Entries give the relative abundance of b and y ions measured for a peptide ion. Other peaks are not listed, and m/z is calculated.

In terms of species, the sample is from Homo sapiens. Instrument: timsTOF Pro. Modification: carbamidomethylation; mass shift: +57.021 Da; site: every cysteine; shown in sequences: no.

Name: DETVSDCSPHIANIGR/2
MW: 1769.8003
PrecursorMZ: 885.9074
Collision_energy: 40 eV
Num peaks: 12
245.077 999 b2
459.267 291 y4
530.305 490 y5
532.225 663 b5
643.389 799 y6
647.252 881 b6
807.283 672 b7
877.500 826 y8
964.532 418 y9
1124.563 509 y10
1241.510 436 b11
1326.622 672 y12

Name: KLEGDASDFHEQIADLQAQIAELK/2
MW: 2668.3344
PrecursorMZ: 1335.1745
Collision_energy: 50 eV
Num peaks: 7
543.277 494 b5
614.314 987 b6
772.456 804 y7
816.373 999 b8
900.515 850 y8
1013.599 746 y9
1199.663 413 y11

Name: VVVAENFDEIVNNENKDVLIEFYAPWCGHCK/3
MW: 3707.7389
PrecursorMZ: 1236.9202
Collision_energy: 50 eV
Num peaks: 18
298.213 529 b3
369.250 738 b4
472.697 790 y7^2+
501.224 462 y4
661.254 701 y5
784.345 209 y12^2+
874.430 552 b8
944.387 999 y7
965.463 626 b17^2+
1003.473 559 b9
1015.424 470 y8
1071.539 515 b19^2+
1178.487 365 y9
1215.626 246 b11
1247.568 626 y20^2+
1325.555 328 y10
1418.165 537 y23^2+
1567.682 723 y12

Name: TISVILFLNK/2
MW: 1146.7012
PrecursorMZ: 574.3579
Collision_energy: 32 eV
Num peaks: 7
302.171 426 b3
374.240 799 y3
521.308 384 y4
634.392 605 y5
747.476 500 y6
846.545 305 y7
933.577 999 y8

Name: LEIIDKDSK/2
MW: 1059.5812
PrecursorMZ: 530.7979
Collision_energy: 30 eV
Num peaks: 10
349.172 133 y3
356.218 420 b3
469.302 430 b4
477.267 451 y4
584.329 615 b5
592.294 758 y5
705.378 999 y6
818.462 518 y7
827.451 307 b7
947.504 456 y8

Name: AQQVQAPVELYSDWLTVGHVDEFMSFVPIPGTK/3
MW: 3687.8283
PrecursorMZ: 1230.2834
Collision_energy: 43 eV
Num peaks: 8
328.162 732 b3
402.235 676 y4
427.230 999 b4
555.289 349 b5
626.326 233 b6
1064.573 327 b10
1231.607 431 y22^2+
1434.202 375 y25^2+

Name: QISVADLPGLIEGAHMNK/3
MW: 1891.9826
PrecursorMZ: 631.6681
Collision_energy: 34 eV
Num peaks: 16
392.196 368 y3
506.766 876 y9^2+
529.255 683 y4
583.803 999 y11^2+
600.292 543 y5
614.314 648 b6
657.314 973 y6
727.398 754 b7
733.377 701 y14^2+
786.356 666 y7
881.473 184 b9
899.440 596 y8
994.557 166 b10
1012.524 683 y9
1069.546 596 y10
1166.599 289 y11